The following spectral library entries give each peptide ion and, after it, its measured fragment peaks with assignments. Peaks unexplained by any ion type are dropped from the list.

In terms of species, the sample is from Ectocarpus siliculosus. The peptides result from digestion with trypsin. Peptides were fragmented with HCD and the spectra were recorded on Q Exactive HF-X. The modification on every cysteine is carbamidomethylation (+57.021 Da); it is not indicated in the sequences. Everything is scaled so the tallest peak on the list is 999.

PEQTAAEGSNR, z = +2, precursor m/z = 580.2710
{101.071, 170} = imm. Q,{175.120, 200} = y1,{199.108, 816} = a2,{227.103, 999} = b2,{355.162, 648} = b3
{433.216, 459} = y4,{458.221, 314} = y9-H2O^2,{562.255, 360} = y5,{571.267, 227} = precursor-H2O^2,{571.767, 285} = precursor-H2O^2 isotope
{633.296, 695} = y6,{704.333, 653} = y7,{805.382, 775} = y8,{916.412, 184} = y9-NH3,{933.439, 689} = y9
{1062.484, 343} = y10
Probability correct: 99%

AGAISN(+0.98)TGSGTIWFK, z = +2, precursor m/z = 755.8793
{120.081, 482} = imm. F,{129.066, 203} = b2,{129.103, 346} = y1-H2O,{130.087, 139} = y1-NH3,{147.113, 296} = y1
{159.091, 106} = imm. W,{200.103, 999} = b3,{201.123, 189} = int. IS,{215.139, 145} = int. TI,{242.149, 101} = int. GAI
{285.192, 567} = a4,{294.181, 267} = y2,{313.188, 162} = b4,{480.261, 444} = y3,{895.467, 262} = y8
{996.517, 234} = y9,{1111.542, 216} = y10,{1180.572, 90} = y11-H2O,{1198.575, 616} = y11
Probability correct: 99%

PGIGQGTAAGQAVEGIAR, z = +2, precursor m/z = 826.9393
{155.081, 999} = b2,{173.092, 283} = int. TA,{175.119, 558} = y1,{240.171, 239} = a3,{246.156, 294} = y2
{268.165, 448} = b3,{325.186, 318} = b4,{342.215, 232} = y3-NH3,{416.261, 488} = y4,{453.246, 421} = b5
{545.304, 293} = y5,{682.355, 211} = b8,{715.410, 334} = y7,{817.936, 612} = precursor-H2O^2,{818.435, 887} = precursor-H2O^2 isotope
{900.490, 924} = y9,{971.526, 742} = y10,{1042.563, 564} = y11,{1143.611, 342} = y12,{1200.633, 914} = y13
{1385.714, 521} = y15
Probability correct: 99%